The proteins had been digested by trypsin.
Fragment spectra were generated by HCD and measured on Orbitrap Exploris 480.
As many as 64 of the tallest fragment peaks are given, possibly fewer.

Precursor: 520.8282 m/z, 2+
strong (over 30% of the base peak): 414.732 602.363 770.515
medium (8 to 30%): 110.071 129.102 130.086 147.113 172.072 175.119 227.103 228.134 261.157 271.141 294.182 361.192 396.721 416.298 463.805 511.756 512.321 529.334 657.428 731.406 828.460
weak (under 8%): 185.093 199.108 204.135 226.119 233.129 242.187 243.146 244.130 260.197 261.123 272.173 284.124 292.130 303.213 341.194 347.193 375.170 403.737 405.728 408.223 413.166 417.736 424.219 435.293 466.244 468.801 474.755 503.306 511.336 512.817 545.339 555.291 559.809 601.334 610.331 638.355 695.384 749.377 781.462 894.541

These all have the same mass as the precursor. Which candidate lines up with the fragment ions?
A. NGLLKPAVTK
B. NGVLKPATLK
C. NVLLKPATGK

Select B (NGVLKPATLK).

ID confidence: confident
Annotated peaks:
- y1+, 147.113
- y2+, 260.197
- y5+, 529.334
- y6+, 657.428
- y7+, 770.515
- y8++, 435.293
- y9++, 463.805
- b2+, 172.072
- b3+, 271.141
- b5+, 512.321
- b8+, 781.462
- b9+, 894.541
- y1-H2O+, 129.102
- y1-NH3+, 130.086
- y2-H2O+, 242.187
- a3+, 243.146